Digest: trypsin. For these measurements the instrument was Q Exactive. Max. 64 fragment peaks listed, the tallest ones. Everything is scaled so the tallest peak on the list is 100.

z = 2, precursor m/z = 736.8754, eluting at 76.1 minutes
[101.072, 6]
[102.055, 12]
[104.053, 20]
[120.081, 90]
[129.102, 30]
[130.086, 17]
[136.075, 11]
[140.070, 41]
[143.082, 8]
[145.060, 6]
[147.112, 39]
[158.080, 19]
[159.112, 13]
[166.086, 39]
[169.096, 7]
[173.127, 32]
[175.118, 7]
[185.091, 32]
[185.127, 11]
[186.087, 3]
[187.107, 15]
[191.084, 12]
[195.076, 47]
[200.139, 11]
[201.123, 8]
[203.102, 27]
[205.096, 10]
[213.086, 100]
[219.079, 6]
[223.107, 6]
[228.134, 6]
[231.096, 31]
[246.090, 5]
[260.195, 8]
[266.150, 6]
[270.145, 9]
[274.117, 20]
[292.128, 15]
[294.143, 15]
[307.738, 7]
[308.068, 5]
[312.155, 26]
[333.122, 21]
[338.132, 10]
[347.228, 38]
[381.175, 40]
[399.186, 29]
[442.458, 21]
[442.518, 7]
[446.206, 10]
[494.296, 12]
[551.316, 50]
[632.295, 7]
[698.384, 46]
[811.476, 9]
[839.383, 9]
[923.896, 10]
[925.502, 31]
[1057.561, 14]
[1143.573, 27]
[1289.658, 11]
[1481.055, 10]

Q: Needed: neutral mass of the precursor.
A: Multiplying (m/z − 1.00728) by 2 gives a neutral mass of 1471.736 Da.

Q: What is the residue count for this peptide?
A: Its length is 13 residues.

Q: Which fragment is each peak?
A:
147.112	y(1) +K
260.195	y(2) +L
347.228	y(3) +S
494.296	y(4) +F
551.316	y(5) +G
698.384	y(6) +F
925.502	y(8) +NL
1143.573	y(10) +SM
231.096	b(2) +ET
129.102	y(1)-H2O
130.086	y(1)-NH3
213.086	b(2)-H2O
312.155	b(3)-H2O
399.186	b(4)-H2O
102.055	a(1)
203.102	a(2)
159.112	internal VS-CO
169.096	internal VS-H2O
173.127	internal TV-CO
187.107	internal VS
191.084	internal SM-CO
200.139	internal NL-CO
201.123	internal TV
205.096	internal FG
219.079	internal SM
228.134	internal NL
246.090	internal MN
274.117	internal GFS-H2O
292.128	internal GFS
333.122	internal SMN
446.206	internal SMNL
104.053	imm M
120.081	imm F

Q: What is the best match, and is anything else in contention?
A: ETVSMNLFGFSLK (prob. 0.99)

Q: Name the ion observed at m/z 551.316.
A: m/z 551.316 represents y(5), namely the last 5 residues (GFSLK), charge 1+.

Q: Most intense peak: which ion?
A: The peak at m/z 213.086 belongs to b(2)-H2O, i.e. the first 2 residues (ET), charge 1+ after loss of water.

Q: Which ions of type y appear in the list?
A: y1, y2, y3, y4, y5, y6, y8 and y10.

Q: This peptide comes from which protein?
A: Nucleotidyl transferase domain-containing protein (HMPREF9195_01966, A0AA87TEI5, Treponema medium), residues 212 to 224.